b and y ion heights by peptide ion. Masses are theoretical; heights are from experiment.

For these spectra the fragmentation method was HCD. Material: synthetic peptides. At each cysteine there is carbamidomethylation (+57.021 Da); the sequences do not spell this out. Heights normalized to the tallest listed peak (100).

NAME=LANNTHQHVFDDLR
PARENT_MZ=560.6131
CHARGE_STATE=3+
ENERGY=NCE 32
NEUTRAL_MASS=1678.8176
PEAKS
1267.618:1.0 "y(10)"
1166.570:5.0 "y(9)"
1029.511:11.0 "y(8)"
1015.507:1.0 "b(9)"
916.438:5.0 "b(8)"
901.453:24.0 "y(7)"
783.874:52.0 "y(13)(2+)"
779.379:2.0 "b(7)"
764.394:19.0 "y(6)"
748.355:56.0 "y(12)(2+)"
696.818:8.0 "b(12)(2+)"
691.334:16.0 "y(11)(2+)"
665.325:43.0 "y(5)"
651.321:2.0 "b(6)"
639.305:1.0 "b(11)(2+)"
634.313:14.0 "y(10)(2+)"
583.789:16.0 "y(9)(2+)"
518.257:8.0 "y(4)"
515.259:3.0 "y(8)(2+)"
514.262:2.0 "b(5)"
508.257:3.0 "b(9)(2+)"
458.723:12.0 "b(8)(2+)"
451.230:4.0 "y(7)(2+)"
403.230:13.0 "y(3)"
299.171:2.0 "b(3)"
288.203:100.0 "y(2)"
185.128:20.0 "b(2)"
175.119:11.0 "y(1)"
$$$$

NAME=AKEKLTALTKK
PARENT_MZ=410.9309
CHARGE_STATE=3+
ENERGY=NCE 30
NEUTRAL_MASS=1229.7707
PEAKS
956.578:7.4 "b(9)"
902.603:4.3 "y(8)"
855.530:7.4 "b(8)"
774.508:43.6 "y(7)"
742.446:19.2 "b(7)"
671.409:14.9 "b(6)"
661.424:70.2 "y(6)"
580.374:45.8 "y(10)(2+)"
570.361:21.3 "b(5)"
560.377:100.0 "y(5)"
542.840:7.4 "b(10)(2+)"
516.327:81.9 "y(9)(2+)"
489.340:79.8 "y(4)"
478.792:7.4 "b(9)(2+)"
457.277:28.7 "b(4)"
451.805:17.0 "y(8)(2+)"
428.269:5.3 "b(8)(2+)"
387.758:9.6 "y(7)(2+)"
376.255:86.2 "y(3)"
371.727:11.7 "b(7)(2+)"
336.208:18.1 "b(6)(2+)"
331.216:23.4 "y(6)(2+)"
329.182:23.4 "b(3)"
285.684:20.2 "b(5)(2+)"
280.692:10.6 "y(5)(2+)"
275.208:36.2 "y(2)"
245.173:20.2 "y(4)(2+)"
229.142:5.3 "b(4)(2+)"
200.139:37.2 "b(2)"
147.113:62.7 "y(1)"
$$$$

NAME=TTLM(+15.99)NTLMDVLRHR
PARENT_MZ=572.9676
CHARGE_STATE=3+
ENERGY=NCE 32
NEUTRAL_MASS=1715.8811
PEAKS
808.424:10.0 "y(13)(2+)"
757.900:66.0 "y(12)(2+)"
701.358:100.0 "y(11)(2+)"
680.431:7.0 "y(5)"
627.840:87.0 "y(10)(2+)"
570.819:20.0 "y(9)(2+)"
520.295:20.0 "y(8)(2+)"
463.753:6.0 "y(7)(2+)"
398.233:3.0 "y(6)(2+)"
340.719:19.0 "y(5)(2+)"
316.187:4.0 "b(3)"
312.178:2.0 "y(2)"
203.103:30.0 "b(2)"
175.119:14.0 "y(1)"
$$$$

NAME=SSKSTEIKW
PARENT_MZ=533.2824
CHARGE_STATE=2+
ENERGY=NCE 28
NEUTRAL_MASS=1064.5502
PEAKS
891.493:13.0 "y(7)"
861.468:56.0 "b(8)"
763.398:53.0 "y(6)"
733.373:100.0 "b(7)"
676.366:15.0 "y(5)"
620.289:48.0 "b(6)"
575.319:5.0 "y(4)"
491.246:6.0 "b(5)"
489.766:17.0 "y(8)(2+)"
446.250:48.0 "y(7)(2+)"
390.198:12.0 "b(4)"
333.192:56.0 "y(2)"
303.166:10.0 "b(3)"
205.097:68.0 "y(1)"
175.071:9.0 "b(2)"
$$$$

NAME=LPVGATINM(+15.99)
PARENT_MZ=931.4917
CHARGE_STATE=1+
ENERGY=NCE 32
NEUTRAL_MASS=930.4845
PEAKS
818.408:20.0 "y(8)"
766.446:24.4 "b(8)"
652.403:27.8 "b(7)"
622.286:8.9 "y(6)"
539.319:83.3 "b(6)"
494.228:10.0 "y(4)"
438.271:53.3 "b(5)"
393.180:13.3 "y(3)"
367.234:21.1 "b(4)"
310.213:14.4 "b(3)"
280.096:100.0 "y(2)"
211.144:23.3 "b(2)"
166.053:12.2 "y(1)"
$$$$

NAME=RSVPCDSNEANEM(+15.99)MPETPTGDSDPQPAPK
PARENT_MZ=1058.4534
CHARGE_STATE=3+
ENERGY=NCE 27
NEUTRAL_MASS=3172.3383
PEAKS
1863.731:7.0 "b(16)"
1637.635:48.0 "b(14)"
1536.718:72.0 "y(15)"
1506.595:11.0 "b(13)"
1439.665:6.0 "y(14)"
1359.559:18.0 "b(12)"
1310.622:20.0 "y(13)"
1230.517:22.0 "b(11)"
1209.575:100.0 "y(12)"
1116.474:27.0 "b(10)"
1045.437:22.0 "b(9)"
1031.419:7.0 "b(18)(2+)"
1011.474:13.0 "y(10)"
954.453:6.0 "y(9)"
932.369:7.0 "b(16)(2+)"
916.394:8.0 "b(8)"
839.426:11.0 "y(8)"
834.383:13.0 "y(16)(2+)"
819.321:12.0 "b(14)(2+)"
768.862:52.0 "y(15)(2+)"
753.801:27.0 "b(13)(2+)"
715.319:17.0 "b(6)"
680.283:50.0 "b(12)(2+)"
655.815:15.0 "y(13)(2+)"
637.367:97.0 "y(6)"
605.291:16.0 "y(12)(2+)"
523.222:6.0 "b(9)(2+)"
412.255:25.0 "y(4)"
343.209:57.0 "b(3)"
244.166:13.0 "y(2)"
$$$$

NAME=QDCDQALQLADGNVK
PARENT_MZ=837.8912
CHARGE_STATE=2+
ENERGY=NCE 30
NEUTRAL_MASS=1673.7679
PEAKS
1546.717:5.0 "y(14)"
1431.690:14.0 "y(13)"
1271.659:22.0 "y(12)"
1156.632:24.0 "y(11)"
1072.473:3.0 "b(9)"
1028.573:73.0 "y(10)"
959.389:6.0 "b(8)"
957.536:100.0 "y(9)"
844.452:84.0 "y(8)"
831.330:10.0 "b(7)"
718.246:14.0 "b(6)"
716.394:81.0 "y(7)"
647.209:12.0 "b(5)"
603.310:81.0 "y(6)"
532.273:51.0 "y(5)"
519.150:31.0 "b(4)"
417.246:62.0 "y(4)"
404.123:29.0 "b(3)"
360.224:7.0 "y(3)"
246.181:12.0 "y(2)"
244.093:26.0 "b(2)"
147.113:15.0 "y(1)"
$$$$

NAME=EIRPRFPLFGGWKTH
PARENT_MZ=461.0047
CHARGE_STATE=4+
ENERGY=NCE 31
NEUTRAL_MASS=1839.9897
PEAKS
832.410:5.2 "y(7)"
728.896:6.9 "b(12)(2+)"
685.342:19.0 "y(6)"
635.856:34.5 "b(11)(2+)"
628.320:8.6 "y(5)"
607.346:15.5 "b(10)(2+)"
578.835:15.5 "b(9)(2+)"
571.299:10.3 "y(4)"
562.647:5.2 "b(14)(3+)"
521.777:5.2 "y(9)(2+)"
505.301:100.0 "b(8)(2+)"
496.288:8.6 "b(4)"
481.595:5.2 "y(12)(3+)"
473.251:3.4 "y(8)(2+)"
448.759:6.9 "b(7)(2+)"
416.709:6.9 "y(7)(2+)"
400.232:32.8 "b(6)(2+)"
399.235:1.7 "b(3)"
386.226:8.6 "b(9)(3+)"
385.219:29.3 "y(3)"
348.187:1.7 "y(9)(3+)"
343.174:15.5 "y(6)(2+)"
326.698:8.6 "b(5)(2+)"
314.664:15.5 "y(5)(2+)"
286.153:8.6 "y(4)(2+)"
267.157:3.4 "b(6)(3+)"
257.124:24.1 "y(2)"
156.077:36.2 "y(1)"
$$$$